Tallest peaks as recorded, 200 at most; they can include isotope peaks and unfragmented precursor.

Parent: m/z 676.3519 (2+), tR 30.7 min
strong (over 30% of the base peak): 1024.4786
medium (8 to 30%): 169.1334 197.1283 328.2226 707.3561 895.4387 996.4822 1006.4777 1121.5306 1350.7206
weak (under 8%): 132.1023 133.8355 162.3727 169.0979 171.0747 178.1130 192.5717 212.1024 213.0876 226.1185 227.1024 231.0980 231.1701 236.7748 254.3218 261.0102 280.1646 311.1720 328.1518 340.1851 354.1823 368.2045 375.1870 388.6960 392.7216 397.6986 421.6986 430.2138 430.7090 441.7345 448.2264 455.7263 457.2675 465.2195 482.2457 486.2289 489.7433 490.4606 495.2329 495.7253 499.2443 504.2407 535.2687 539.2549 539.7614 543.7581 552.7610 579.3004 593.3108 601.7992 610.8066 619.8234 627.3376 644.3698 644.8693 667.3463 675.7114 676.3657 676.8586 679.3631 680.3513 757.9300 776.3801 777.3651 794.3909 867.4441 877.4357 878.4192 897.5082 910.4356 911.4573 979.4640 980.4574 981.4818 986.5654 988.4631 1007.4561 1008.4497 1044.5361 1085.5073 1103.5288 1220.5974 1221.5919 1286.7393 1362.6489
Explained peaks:
y1 132.1023
int(PV-CO) 169.1334
int(PV) 197.1283
b2 212.1024
int(TE-H2O) 213.0876
int(PQ) 226.1185
int(EP) 227.1024
int(TE) 231.0980
y2 231.1701
int(TEP) 328.1518
y3 328.2226
b6++ 354.1823
b3 368.2045
b7-H2O++ 388.6960
b7++ 397.6986
b8++ 448.2264
y4 457.2675
b4-NH3 465.2195
b4 482.2457
b10-NH3++ 552.7610
b5 579.3004
int(PRNPQ) 593.3108
b11-H2O++ 601.7992
b11++ 610.8066
y6-H2O 627.3376
parent-H2O++ 667.3463
a6 679.3631
int(PRNPQS) 680.3513
b6 707.3561
b7-H2O 776.3801
b7-NH3 777.3651
b7 794.3909
a8 867.4441
b8 895.4387
a9 996.4822
b9-H2O 1006.4777
b9-NH3 1007.4561
b9 1024.4786
b10-H2O 1103.5288
b10 1121.5306
b11 1220.5974
b11 13C 1221.5919
Putative peptide: NPRNPQSTEPVL
Probability correct: 99%
Chemical formula: C57H94N18O20; Mass error: +0.1 ppm; Explained intensity: 76%; Bonds covered: 10 of 11; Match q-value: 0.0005; Residues the ladder does not order: N1-P2

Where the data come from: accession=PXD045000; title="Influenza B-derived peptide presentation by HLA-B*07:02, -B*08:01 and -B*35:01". Taxon: Homo sapiens. The sample: strain: C1R.B*07:02; material: B-lymphoblastoid cells; genotype: transfected with HLA-B*07:02; treatment: uninfected; extract: HLA class I peptides immunopurified with W6/32 antibody; fraction: pool 2. The peptides went into the measurement without being digested by a protease. Measured on Q Exactive.